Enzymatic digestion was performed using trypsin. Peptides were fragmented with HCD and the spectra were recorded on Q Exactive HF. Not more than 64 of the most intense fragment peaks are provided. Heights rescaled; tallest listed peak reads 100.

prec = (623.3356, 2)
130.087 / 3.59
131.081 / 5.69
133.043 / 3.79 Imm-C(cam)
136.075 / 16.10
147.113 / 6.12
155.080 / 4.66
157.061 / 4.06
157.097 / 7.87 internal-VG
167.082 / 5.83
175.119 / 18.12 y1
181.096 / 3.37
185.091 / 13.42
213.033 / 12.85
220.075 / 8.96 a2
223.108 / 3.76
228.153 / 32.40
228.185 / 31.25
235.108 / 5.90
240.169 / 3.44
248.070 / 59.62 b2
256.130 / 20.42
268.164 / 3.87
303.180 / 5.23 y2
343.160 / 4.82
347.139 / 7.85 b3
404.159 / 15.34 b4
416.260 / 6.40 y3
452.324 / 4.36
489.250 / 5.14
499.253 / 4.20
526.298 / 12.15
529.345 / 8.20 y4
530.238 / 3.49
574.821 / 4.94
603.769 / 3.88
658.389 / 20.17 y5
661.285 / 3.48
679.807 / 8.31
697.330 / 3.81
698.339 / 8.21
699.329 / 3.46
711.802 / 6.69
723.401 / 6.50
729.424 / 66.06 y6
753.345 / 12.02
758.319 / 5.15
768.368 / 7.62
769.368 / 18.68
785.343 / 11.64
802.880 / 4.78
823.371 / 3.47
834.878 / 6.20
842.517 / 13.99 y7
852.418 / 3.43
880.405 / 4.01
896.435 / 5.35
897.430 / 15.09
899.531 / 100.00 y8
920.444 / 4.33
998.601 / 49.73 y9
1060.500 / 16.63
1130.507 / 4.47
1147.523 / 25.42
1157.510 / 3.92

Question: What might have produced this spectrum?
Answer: SC[+57.0215]VGIAELLQR
Chance of being right: 99%

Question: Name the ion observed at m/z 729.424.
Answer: At m/z 729.424: y6, corresponding to the last 6 residues (AELLQR), charge 1+.

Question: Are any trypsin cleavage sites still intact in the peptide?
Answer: There are none.

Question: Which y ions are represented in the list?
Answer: y1, y2, y3, y4, y5, y6, y7, y8 and y9.

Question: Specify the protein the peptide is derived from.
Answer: Proteasome activator complex subunit 4 (PSME4, A0A3Q2HLW1), residues 1120 to 1130.